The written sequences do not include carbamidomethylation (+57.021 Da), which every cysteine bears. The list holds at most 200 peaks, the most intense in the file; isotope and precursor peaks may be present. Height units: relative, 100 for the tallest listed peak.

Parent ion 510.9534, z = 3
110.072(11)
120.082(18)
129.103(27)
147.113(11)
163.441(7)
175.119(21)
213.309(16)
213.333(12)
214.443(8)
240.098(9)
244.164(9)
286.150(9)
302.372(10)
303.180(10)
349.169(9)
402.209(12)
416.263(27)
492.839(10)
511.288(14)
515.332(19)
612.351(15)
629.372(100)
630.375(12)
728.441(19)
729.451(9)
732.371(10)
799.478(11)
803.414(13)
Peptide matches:
* M(ox)KIQTNAVNVLQR, 98%
Modifications: oxidation on M1; Formula: C64H115N21O20S; Calculated mass: 1529.8348 Da; Mass error: +2.3 ppm; Share of listed intensity explained: 63%; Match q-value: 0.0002; Protein match: Small ribosomal subunit protein mS23 (RSM25, P40496); Measured neutral mass: 1529.838 Da; Order not shown by the fragments: M1-N6
Fragment annotation: [(629.372, "y5"), (416.263, "y3"), (175.119, "y1"), (728.441, "y6"), (515.332, "y4"), (612.351, "y5-NH3"), (803.414, "b7"), (630.375, "y5 iso1"), (402.209, "b7^2"), (799.478, "y7"), (732.371, "b6"), (303.180, "y2"), (286.150, "y2-NH3"), (729.451, "y6 iso1")]

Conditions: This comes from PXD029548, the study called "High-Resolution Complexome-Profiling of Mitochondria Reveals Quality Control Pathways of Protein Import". Organism(s): Saccharomyces cerevisiae. Mitochondria (1 mg) isolated by differential centrifugation, solubilised in 1% digitonin, separated by blue native gradient PAGE, cryo-sliced (300 µm); slices digested and analysed by LC-MS/MS on an Orbitrap Exploris 480. Sample conditions: material: isolated mitochondria; extract: digitonin-solubilised protein complexes, blue native gel slice; fraction: gel slice 113. Peptides were produced with trypsin as the protease. Analysis was carried out on Orbitrap Exploris 480.